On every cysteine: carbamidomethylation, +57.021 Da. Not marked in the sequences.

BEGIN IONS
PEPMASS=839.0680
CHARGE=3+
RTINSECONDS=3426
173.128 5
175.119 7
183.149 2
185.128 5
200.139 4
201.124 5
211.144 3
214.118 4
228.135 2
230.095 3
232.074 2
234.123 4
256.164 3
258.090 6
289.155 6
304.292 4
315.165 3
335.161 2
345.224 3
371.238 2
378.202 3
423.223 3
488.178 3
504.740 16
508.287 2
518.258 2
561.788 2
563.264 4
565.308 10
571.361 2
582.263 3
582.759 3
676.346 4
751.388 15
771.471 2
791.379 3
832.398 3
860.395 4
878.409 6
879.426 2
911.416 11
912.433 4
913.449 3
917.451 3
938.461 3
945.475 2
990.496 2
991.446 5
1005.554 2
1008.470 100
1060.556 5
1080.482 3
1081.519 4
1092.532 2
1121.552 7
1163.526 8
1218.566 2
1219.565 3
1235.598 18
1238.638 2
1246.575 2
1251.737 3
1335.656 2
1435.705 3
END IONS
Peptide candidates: {"LAACFLDSMATVNLPCWGYGIR": "99%"}
PTMs: only the fixed ones
Chemical formula: C112H171N29O31S3
Monoisotopic mass: 2514.1858 Da
Precursor error: -1.4 ppm
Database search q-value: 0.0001
Taxon: Toxoplasma gondii
Matched peaks:
y1	175.119
y3	345.224
y4	508.287
y5	565.308
y6	751.388
y7	911.416
y8	1008.470
y8^2+	504.740
y9	1121.552
y10	1235.598
y12	1435.705
b2	185.128
b3	256.164
b5	563.264
b6	676.346
b7	791.379
b8	878.409
b10	1080.482
y10-NH3	1218.566
b8-H2O	860.395
b11-H2O	1163.526
internal-TV-CO	173.128
internal-LP-CO	183.149
internal-NL-CO	200.139
internal-TV	201.124
internal-LP	211.144
internal-VN	214.118
internal-NL	228.135
internal-PC-CO	230.095
internal-AC	232.074
internal-PC	258.090
internal-TVN	315.165
y10-NH3 M+1	1219.565

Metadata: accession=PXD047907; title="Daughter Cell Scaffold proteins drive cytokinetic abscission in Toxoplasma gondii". Material from Toxoplasma gondii GT1 was analysed. The sample: material: tachyzoites. Protease: trypsin. The spectra were recorded on Q Exactive.